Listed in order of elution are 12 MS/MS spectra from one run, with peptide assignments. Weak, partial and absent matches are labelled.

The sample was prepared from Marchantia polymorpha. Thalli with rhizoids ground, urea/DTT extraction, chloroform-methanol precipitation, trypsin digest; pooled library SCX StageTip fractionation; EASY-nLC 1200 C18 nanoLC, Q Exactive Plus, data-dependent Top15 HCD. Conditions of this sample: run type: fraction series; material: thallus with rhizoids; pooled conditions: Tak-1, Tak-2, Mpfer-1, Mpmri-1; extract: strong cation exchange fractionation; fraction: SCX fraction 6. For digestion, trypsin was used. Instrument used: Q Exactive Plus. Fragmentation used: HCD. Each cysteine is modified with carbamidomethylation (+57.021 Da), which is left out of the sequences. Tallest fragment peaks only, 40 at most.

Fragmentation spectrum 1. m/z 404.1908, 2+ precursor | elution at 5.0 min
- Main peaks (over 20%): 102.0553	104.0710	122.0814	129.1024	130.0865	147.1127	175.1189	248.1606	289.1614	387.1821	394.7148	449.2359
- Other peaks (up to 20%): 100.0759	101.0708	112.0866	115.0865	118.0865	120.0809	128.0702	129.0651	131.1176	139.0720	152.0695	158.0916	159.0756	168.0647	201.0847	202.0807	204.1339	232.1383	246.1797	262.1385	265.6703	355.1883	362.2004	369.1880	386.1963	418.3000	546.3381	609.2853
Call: no peptide assigned

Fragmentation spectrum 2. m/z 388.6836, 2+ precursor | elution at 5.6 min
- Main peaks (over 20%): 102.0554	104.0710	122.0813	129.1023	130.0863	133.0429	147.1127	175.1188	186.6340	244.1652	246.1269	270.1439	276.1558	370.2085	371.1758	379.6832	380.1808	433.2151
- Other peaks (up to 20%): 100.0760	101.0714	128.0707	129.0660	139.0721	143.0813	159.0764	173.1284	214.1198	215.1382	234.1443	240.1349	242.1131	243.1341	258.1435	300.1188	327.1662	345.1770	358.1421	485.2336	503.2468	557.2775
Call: unknown

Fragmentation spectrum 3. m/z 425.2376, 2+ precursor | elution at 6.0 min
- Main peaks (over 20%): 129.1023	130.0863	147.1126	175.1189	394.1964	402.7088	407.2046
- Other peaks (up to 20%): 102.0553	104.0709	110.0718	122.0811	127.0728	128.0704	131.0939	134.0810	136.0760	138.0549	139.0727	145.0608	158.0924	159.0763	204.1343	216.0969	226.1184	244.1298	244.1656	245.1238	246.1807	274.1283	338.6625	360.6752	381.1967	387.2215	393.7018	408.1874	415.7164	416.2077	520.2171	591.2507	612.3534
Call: no peptide assigned

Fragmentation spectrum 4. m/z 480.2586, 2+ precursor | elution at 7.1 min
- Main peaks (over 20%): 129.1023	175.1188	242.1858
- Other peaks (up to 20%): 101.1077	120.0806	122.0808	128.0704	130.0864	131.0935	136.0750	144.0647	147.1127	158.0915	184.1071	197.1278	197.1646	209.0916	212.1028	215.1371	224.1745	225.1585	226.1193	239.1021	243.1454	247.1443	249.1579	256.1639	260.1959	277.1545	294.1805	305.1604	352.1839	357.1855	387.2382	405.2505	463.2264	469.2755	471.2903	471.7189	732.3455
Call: no peptide assigned

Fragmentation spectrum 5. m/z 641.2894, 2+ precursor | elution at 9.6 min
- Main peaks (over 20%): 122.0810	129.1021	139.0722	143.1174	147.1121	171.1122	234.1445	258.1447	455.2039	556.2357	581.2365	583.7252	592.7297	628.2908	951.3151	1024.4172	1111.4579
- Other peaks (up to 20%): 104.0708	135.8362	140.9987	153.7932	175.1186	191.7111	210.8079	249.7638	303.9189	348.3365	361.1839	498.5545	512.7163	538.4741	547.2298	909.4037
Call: not identified

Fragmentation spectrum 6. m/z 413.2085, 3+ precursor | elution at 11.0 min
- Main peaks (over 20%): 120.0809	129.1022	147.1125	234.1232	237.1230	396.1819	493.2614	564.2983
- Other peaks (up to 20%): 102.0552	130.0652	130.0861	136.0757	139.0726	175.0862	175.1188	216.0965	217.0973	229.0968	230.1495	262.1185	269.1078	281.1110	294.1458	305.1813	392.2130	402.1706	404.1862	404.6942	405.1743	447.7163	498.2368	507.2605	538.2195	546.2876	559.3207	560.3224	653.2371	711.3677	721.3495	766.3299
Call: unknown

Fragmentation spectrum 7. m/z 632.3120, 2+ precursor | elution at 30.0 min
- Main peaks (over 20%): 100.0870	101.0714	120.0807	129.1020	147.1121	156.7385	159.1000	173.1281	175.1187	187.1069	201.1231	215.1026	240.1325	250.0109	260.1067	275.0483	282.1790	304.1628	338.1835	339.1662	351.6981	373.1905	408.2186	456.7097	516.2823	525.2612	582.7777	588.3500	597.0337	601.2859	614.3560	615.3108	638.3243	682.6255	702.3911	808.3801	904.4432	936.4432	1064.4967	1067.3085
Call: unassigned

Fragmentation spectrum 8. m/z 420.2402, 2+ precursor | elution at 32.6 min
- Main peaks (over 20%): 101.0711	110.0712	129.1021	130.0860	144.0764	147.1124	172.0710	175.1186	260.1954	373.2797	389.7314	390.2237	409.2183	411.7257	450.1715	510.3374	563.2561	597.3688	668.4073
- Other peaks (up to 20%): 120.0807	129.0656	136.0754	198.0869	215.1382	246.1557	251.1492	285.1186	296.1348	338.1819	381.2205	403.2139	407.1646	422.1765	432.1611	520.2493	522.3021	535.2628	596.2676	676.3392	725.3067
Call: none found

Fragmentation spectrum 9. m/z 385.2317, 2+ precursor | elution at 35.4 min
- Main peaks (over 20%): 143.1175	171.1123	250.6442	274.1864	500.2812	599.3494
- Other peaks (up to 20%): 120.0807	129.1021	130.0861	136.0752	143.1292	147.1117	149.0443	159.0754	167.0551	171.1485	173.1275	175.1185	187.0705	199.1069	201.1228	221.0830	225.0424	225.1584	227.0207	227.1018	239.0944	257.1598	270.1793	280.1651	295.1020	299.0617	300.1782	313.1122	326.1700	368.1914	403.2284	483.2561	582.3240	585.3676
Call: AVVPEVR (probable)
Peak labels: 143.1175 -> a_2, 171.1123 -> b_2, 175.1185 -> y_1, 199.1069 -> internal-PE-CO, 227.1018 -> internal-PE, 250.6442 -> y_4^2, 257.1598 -> y_2-NH3, 270.1793 -> b_3, 274.1864 -> y_2, 300.1782 -> y_5^2, 326.1700 -> internal-VPE, 403.2284 -> y_3, 483.2561 -> y_4-NH3, 500.2812 -> y_4, 582.3240 -> y_5-NH3, 599.3494 -> y_5

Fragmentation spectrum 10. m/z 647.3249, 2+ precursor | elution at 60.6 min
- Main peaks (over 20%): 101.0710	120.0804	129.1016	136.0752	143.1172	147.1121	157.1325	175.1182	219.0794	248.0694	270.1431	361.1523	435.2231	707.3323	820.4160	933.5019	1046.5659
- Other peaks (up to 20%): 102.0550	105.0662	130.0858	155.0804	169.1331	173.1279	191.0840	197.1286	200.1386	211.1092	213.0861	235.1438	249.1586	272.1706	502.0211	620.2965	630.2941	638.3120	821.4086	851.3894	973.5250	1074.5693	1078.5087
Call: SCLILSSGVSDR (probable)
Peak labels: 175.1182 -> y_1, 248.0694 -> b_2, 361.1523 -> b_3, 620.2965 -> y_6, 638.3120 -> prec-H2O^2, 707.3323 -> y_7, 820.4160 -> y_8, 933.5019 -> y_9, 1046.5659 -> y_10

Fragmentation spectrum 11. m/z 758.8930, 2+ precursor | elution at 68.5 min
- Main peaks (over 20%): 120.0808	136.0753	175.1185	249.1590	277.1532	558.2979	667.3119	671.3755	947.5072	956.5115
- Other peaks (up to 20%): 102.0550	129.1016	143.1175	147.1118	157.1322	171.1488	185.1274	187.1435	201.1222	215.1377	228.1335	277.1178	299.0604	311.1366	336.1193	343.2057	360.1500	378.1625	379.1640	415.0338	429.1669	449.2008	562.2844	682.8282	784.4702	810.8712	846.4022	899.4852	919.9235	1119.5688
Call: unknown

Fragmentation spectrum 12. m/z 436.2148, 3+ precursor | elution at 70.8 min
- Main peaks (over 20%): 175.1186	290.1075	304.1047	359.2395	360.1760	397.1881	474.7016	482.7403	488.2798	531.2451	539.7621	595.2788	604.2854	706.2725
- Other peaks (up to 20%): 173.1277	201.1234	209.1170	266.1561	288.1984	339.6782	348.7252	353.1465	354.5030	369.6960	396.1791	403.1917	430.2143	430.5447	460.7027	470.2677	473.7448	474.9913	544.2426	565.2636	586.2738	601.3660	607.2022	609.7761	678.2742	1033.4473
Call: (ac)-M(ox)ADDKSLEAIR (favoured)
Peak labels: 175.1186 -> y_1, 359.2395 -> y_3, 430.2143 -> prec-H2O^3, 430.5447 -> prec-H2O^3 iso1, 470.2677 -> y_4-H2O, 474.7016 -> b_8^2, 488.2798 -> y_4, 601.3660 -> y_5, 678.2742 -> a_6, 706.2725 -> b_6